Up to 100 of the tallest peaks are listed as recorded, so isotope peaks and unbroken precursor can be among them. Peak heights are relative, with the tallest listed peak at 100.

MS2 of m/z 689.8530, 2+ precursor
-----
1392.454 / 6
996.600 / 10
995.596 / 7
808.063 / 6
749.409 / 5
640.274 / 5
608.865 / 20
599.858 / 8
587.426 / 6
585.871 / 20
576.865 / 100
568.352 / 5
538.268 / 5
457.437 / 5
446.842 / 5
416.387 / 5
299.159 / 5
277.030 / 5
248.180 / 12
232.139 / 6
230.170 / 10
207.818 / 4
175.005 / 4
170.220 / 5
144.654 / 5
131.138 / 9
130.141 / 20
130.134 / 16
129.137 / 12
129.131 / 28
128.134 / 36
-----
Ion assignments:
  232.139 y(2)
  587.426 b(1)
  230.170 intact tag
  128.134 reporter
  129.131 reporter
  129.137 reporter
  130.134 reporter
  130.141 reporter
  131.138 reporter
Match: (+229.16)-K(+229.16)M(+15.99)S(+79.97)VM(+15.99)GR
Est. probability: 90%
Modifications: a TMT 6/10/11-plex tag on the N-terminus, a TMT 6/10/11-plex tag on K1, oxidation on M2, phosphorylation on S3 and oxidation on M5; Chemical formula: C48[13C]8H102N13[15N]2O18PS2; Protein's organism: Homo sapiens

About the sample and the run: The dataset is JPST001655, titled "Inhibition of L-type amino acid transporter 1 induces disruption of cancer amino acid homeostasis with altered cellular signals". Sample organism: Homo sapiens. Conditions of this sample: material: biliary tract cancer cells; strain: KKU-100; time: 30 min; extract: Fe(III)-IMAC phosphopeptide enrichment. For digestion, trypsin was used. Acquisition was done on Q Exactive.